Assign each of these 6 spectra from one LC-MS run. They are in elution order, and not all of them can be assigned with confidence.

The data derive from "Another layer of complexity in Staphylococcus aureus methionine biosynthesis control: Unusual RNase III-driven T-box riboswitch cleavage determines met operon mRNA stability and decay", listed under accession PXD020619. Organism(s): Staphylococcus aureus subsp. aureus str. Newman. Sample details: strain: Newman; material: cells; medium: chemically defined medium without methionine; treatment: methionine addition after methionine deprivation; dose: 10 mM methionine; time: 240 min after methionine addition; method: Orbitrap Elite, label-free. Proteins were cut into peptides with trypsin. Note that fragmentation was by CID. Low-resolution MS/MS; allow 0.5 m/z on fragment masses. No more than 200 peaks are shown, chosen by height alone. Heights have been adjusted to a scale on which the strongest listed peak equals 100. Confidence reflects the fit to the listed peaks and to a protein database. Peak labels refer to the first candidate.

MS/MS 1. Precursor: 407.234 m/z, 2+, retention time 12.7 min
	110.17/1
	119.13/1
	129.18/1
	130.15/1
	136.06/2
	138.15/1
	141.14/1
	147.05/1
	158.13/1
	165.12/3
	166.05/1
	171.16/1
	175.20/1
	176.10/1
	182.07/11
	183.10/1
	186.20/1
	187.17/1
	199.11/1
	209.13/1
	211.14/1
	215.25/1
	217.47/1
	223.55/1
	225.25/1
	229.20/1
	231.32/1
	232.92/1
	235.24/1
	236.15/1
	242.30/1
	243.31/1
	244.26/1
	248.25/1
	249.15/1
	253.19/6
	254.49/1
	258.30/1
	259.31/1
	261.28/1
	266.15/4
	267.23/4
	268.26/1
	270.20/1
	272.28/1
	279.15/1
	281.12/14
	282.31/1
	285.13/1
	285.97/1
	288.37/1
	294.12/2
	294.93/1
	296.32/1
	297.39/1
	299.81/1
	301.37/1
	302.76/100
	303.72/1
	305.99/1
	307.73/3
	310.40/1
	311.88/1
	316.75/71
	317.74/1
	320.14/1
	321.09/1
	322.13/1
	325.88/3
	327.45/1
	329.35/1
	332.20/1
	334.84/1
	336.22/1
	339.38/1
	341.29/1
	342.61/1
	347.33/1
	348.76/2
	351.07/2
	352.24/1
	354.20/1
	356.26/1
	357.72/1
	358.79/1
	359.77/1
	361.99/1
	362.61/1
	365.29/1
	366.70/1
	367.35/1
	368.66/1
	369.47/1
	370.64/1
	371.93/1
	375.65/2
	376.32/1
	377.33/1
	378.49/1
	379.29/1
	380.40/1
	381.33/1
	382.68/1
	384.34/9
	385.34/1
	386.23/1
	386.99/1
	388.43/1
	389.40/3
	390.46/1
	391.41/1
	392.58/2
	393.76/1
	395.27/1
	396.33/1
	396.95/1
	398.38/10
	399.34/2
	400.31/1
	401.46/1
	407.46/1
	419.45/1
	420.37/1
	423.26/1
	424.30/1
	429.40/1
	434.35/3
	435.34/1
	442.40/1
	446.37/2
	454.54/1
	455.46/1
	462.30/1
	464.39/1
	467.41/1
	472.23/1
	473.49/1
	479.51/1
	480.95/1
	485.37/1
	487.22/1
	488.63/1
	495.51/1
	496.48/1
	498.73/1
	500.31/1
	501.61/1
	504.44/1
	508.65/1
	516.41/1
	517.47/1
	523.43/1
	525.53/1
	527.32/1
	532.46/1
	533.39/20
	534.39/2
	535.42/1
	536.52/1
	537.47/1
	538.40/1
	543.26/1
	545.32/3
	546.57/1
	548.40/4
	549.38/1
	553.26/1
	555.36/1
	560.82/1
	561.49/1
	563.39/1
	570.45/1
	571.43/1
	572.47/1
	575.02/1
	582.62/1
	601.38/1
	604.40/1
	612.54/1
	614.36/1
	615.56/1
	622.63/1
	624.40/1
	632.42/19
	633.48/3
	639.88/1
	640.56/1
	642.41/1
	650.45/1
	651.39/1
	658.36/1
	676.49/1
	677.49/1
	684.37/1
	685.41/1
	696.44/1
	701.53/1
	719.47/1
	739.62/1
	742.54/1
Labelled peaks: 316.75 (b6++); 533.39 (b5); 632.42 (b6); 281.12 (y2); 182.07 (y1); 398.38 (precursor-H2O++); 266.15 (b2); 548.40 (y5); 165.12 (y1-NH3); 633.48 (b6 iso1); 434.35 (b4); 534.39 (b5 iso1); 549.38 (y5 iso1); 435.34 (b4 iso1)
Assignment: HKPAVVY
Match confidence: 80%
Could also be: another sequence or form (prob. 20%)

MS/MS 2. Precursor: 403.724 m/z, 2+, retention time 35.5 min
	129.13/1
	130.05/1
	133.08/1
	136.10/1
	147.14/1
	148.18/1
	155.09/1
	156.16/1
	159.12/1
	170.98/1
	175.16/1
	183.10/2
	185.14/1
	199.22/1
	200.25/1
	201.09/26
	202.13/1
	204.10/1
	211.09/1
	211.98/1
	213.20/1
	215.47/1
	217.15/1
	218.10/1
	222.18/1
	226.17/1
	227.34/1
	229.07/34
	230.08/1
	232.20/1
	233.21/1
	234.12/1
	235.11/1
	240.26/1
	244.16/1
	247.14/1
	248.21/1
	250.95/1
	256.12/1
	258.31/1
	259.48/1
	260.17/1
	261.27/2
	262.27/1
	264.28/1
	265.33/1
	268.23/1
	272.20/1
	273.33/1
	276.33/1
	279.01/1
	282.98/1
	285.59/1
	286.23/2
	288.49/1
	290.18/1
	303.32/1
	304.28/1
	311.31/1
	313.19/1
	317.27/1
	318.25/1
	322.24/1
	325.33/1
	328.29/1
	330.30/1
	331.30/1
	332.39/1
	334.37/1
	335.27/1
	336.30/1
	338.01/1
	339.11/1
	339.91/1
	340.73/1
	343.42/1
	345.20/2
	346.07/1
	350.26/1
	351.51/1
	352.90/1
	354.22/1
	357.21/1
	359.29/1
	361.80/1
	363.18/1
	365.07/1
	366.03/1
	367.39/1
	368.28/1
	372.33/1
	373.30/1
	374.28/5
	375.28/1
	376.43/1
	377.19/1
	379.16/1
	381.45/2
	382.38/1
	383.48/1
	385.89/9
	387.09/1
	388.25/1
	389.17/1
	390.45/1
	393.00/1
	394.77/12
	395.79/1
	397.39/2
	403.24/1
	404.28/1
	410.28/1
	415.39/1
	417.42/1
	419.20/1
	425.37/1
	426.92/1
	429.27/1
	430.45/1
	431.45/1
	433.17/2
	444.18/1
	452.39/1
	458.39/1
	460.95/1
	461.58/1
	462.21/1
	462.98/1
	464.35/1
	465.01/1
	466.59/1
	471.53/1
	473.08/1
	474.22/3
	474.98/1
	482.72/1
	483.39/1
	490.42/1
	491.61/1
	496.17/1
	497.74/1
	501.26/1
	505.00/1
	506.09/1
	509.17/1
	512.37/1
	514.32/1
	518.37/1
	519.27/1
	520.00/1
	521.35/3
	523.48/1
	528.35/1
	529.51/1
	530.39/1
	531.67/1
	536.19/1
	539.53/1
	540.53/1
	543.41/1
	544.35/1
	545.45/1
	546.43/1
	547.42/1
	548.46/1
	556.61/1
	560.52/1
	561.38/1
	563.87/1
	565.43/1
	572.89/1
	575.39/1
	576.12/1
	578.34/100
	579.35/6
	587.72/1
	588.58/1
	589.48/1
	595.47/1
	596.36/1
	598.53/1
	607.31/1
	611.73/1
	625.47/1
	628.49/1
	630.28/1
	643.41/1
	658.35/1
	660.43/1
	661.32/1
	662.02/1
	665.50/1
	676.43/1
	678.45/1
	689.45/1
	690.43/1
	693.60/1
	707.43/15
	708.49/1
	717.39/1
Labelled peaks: 578.34 (y5); 229.07 (b2); 201.09 (a2); 707.43 (y6); 394.77 (precursor-H2O++); 579.35 (y5 iso1); 374.28 (y3); 521.35 (y4); 708.49 (y6 iso1); 375.28 (y3 iso1)
Assignment: VEGFLNK
Match confidence: 90%
Explained intensity: 67%
Cleavages seen: 4 of 6

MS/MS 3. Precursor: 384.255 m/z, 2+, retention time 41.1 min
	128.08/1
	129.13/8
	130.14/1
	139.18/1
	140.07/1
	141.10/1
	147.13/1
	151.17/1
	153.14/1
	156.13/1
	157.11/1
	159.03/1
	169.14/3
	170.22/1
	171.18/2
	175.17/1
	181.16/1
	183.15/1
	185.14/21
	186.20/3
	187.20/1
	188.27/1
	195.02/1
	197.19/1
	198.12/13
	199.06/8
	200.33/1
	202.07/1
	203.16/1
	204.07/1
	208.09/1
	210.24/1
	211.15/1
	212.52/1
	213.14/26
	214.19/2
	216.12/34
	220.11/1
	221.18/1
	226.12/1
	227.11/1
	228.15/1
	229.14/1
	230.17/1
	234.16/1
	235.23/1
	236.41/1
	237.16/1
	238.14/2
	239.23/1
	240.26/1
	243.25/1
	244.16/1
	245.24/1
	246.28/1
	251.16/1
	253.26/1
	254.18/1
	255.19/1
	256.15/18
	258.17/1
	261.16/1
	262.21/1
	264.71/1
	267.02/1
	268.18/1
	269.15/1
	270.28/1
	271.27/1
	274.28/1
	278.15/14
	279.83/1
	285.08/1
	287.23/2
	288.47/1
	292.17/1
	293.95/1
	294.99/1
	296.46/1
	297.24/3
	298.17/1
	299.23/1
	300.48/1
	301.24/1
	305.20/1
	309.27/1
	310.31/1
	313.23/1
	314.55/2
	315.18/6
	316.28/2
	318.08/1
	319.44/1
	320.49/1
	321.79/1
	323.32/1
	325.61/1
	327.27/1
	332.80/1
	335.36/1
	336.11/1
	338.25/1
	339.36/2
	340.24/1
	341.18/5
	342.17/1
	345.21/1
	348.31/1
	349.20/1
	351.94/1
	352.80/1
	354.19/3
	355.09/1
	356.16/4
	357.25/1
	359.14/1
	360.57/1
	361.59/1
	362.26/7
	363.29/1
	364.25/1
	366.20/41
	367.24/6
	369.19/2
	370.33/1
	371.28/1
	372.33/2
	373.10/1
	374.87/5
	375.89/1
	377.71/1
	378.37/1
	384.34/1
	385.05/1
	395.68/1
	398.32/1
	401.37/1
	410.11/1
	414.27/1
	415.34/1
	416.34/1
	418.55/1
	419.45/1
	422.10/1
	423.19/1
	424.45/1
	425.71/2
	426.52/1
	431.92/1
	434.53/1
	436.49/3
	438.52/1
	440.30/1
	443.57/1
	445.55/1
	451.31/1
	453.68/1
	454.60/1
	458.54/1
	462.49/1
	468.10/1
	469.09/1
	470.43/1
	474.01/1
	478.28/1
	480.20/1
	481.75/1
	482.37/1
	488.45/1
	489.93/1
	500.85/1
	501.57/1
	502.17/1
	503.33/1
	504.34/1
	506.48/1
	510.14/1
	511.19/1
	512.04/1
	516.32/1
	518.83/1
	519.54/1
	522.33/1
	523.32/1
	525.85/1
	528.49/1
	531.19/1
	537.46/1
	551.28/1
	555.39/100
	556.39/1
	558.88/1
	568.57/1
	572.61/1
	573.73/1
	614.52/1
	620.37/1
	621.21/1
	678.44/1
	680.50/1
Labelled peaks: none
Assignment: no reliable match

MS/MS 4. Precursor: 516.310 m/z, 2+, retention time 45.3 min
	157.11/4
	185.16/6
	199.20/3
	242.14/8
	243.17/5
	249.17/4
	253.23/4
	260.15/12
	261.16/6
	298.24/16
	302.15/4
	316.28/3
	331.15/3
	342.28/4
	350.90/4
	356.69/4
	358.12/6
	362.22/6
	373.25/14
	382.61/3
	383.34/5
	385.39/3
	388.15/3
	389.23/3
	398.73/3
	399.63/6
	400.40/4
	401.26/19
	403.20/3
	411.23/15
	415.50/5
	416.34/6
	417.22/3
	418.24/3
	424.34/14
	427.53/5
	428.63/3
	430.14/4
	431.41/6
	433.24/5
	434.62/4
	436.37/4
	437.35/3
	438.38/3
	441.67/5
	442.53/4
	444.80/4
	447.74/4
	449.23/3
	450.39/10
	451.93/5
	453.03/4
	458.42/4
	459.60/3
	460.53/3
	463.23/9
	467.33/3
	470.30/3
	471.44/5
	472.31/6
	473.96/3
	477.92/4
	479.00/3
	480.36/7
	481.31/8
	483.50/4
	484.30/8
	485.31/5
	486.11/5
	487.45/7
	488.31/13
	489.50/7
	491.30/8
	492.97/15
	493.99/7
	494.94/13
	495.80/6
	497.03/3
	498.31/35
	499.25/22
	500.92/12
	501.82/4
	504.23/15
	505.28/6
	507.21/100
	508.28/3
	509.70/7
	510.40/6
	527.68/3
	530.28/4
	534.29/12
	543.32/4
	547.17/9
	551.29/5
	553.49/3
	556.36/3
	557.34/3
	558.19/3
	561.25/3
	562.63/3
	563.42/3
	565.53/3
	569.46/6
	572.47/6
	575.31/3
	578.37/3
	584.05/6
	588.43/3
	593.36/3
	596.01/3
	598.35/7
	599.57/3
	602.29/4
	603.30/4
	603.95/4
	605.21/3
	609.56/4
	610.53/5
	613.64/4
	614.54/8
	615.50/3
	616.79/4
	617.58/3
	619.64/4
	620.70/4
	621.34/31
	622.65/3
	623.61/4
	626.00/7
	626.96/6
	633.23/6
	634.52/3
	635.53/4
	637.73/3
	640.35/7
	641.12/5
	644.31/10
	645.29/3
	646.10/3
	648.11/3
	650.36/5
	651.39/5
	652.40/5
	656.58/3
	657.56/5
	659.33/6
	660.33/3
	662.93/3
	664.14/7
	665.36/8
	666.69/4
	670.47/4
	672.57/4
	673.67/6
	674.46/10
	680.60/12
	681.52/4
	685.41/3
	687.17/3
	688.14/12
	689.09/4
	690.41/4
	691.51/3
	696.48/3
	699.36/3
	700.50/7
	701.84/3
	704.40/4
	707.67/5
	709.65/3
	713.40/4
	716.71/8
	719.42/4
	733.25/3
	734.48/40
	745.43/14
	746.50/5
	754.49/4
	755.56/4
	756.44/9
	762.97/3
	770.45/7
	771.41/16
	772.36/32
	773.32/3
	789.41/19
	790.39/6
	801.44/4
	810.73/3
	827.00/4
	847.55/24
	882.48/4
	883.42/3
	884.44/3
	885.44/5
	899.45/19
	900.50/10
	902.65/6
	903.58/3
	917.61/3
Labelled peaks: 507.21 (precursor-H2O++); 734.48 (y8); 498.31 (b5); 621.34 (y7); 847.55 (y9); 298.24 (b3); 411.23 (b4); 424.34 (y9++); 534.29 (y6); 463.23 (y5); 480.36 (b5-H2O); 362.22 (y4); 185.16 (b2); 157.11 (a2); 670.47 (b7)
Assignment: ALIISATGTGK
Match confidence: 95%
Explained intensity: 24%
Cleavages seen: 6 of 10

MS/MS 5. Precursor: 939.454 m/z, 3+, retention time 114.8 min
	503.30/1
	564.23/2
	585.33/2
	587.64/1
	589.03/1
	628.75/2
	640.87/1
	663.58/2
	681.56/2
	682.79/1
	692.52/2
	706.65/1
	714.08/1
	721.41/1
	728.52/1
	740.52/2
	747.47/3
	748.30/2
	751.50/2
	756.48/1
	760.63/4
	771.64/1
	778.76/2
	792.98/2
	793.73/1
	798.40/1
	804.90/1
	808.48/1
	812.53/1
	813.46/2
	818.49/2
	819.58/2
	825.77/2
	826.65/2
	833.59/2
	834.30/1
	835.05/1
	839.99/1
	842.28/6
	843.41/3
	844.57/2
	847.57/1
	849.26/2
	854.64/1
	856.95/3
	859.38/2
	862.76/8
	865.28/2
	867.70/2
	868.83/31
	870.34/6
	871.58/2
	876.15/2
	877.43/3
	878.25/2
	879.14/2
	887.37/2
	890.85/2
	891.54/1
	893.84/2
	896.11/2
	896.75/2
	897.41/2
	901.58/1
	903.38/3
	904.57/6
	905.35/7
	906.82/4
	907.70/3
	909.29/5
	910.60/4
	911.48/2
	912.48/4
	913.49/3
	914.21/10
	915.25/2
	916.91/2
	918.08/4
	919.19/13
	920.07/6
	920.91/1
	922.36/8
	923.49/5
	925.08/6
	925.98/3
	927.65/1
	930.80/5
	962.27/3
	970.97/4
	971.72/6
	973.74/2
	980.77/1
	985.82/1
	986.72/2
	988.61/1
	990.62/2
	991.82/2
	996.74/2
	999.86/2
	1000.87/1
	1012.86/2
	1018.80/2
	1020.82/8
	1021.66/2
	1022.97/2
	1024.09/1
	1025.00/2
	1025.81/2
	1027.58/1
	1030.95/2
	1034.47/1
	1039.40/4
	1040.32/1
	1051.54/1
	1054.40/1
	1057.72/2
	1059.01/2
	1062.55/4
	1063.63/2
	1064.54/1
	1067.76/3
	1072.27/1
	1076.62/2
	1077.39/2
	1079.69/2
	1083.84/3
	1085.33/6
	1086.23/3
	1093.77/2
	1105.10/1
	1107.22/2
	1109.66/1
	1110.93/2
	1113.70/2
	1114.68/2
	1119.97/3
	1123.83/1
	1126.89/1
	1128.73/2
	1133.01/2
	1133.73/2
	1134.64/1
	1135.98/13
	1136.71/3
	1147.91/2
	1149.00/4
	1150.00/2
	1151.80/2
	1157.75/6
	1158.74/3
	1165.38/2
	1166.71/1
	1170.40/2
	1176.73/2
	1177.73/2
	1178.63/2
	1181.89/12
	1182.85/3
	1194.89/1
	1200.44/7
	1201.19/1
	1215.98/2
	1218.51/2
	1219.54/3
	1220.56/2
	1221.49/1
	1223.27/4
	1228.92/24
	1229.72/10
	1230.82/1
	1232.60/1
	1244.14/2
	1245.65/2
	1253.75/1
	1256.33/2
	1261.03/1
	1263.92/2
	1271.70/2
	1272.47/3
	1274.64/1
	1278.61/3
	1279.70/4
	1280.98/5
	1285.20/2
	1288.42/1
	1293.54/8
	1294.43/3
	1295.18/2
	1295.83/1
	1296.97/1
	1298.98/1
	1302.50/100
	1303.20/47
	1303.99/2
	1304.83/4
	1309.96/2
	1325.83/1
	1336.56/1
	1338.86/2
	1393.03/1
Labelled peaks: none
Assignment: unidentified

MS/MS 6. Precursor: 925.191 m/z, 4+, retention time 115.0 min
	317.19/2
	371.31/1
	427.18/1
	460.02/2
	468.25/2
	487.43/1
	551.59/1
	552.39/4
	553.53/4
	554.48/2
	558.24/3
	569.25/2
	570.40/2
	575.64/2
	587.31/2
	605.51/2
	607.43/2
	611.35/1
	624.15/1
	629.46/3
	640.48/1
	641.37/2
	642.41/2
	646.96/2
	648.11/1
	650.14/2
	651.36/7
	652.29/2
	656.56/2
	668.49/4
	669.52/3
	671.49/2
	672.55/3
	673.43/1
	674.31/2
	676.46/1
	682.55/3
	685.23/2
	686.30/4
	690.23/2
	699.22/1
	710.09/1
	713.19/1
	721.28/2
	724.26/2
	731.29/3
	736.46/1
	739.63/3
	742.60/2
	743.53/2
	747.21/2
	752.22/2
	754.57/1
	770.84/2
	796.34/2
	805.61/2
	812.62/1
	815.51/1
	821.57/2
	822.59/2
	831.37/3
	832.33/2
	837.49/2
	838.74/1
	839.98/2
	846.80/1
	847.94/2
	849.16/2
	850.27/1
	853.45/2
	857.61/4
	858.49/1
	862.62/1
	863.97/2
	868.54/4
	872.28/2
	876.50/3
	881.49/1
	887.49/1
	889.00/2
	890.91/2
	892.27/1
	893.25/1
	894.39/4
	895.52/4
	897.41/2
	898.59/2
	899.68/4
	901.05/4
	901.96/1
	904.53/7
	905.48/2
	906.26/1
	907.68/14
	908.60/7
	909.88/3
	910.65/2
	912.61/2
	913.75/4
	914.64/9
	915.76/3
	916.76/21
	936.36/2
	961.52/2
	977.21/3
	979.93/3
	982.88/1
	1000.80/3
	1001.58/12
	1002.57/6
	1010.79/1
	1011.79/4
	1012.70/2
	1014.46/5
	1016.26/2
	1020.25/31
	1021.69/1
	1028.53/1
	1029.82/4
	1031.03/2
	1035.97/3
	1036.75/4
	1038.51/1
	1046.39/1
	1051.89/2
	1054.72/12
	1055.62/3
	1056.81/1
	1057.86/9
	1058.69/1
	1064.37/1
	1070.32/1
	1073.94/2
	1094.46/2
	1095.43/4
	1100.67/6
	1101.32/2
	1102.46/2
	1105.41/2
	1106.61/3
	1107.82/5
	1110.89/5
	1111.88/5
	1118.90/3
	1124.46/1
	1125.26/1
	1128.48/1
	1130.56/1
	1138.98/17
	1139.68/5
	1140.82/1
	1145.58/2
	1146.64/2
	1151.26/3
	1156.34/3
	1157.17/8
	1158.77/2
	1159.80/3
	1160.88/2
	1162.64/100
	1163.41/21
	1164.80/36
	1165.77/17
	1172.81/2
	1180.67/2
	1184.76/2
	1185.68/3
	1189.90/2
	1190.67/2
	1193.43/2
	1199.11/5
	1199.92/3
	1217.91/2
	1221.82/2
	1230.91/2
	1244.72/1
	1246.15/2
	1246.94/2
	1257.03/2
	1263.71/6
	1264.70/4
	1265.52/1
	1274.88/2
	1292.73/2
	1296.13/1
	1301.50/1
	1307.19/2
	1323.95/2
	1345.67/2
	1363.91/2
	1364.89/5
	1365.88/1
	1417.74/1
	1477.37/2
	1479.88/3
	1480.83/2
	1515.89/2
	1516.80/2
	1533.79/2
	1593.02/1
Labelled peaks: none
Assignment: no reliable match